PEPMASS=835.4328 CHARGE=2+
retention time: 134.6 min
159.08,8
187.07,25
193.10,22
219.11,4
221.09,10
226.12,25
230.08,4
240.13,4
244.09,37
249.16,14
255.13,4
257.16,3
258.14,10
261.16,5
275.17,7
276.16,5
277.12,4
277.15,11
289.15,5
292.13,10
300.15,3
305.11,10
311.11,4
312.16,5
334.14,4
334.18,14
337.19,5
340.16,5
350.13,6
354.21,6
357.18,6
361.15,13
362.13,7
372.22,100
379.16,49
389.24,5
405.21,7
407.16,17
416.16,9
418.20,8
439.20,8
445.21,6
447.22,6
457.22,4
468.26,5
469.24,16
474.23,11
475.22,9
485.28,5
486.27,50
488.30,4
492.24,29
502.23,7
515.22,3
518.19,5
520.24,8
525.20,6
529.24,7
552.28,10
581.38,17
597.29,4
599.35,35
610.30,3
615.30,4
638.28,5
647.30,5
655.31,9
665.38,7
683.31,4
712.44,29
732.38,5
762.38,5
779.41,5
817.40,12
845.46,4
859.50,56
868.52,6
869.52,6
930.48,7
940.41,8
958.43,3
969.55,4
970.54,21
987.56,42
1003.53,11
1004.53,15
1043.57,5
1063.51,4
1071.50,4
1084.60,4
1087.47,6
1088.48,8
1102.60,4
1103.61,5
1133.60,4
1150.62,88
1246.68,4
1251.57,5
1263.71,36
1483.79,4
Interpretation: GEGYLYQFILNPQK
P(correct): 99%
Calculated monoisotopic mass: 1668.8512 Da
Explained intensity: 70%
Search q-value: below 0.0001
Protein: Cytochrome c (cyc, O66458)
Protein positions: 151-164
Species: Aquifex aeolicus
Measured neutral mass: 1668.851 Da
Fragment ions:
159.08 → a2
187.07 → b2
193.10 → int GY-28
221.09 → int GY
226.12 → int PQ
244.09 → b3
249.16 → int YL-28
257.16 → y2-18
258.14 → y2-17
261.16 → int FI
275.17 → y2
277.15 → int YL
292.13 → int YQ
334.18 → int GYL
340.16 → int NPQ
350.13 → int EGY
354.21 → y3-18
372.22 → y3
379.16 → a4
405.21 → int LYQ
407.16 → b4
439.20 → int YQF
468.26 → y4-18
469.24 → y4-17
486.27 → y4
492.24 → a5
502.23 → b5-18
520.24 → b5
552.28 → int LYQF
599.35 → y5
712.44 → y6
859.50 → y7
958.43 → b8
970.54 → y8-17
987.56 → y8
1133.60 → y9-17
1150.62 → y9
1246.68 → y10-17
1263.71 → y10
1483.79 → y12

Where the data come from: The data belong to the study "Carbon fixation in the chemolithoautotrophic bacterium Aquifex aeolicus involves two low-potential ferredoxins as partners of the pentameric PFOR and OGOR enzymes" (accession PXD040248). Source species: Aquifex aeolicus. The sample: strain: VF5; material: cells; medium: SME mineral medium with thiosulfate under H2/CO2; time: late exponential phase; extract: total protein extract (5% SDS), S-Trap digestion. The protease here was trypsin. Which instrument and fragmentation? Q Exactive and HCD.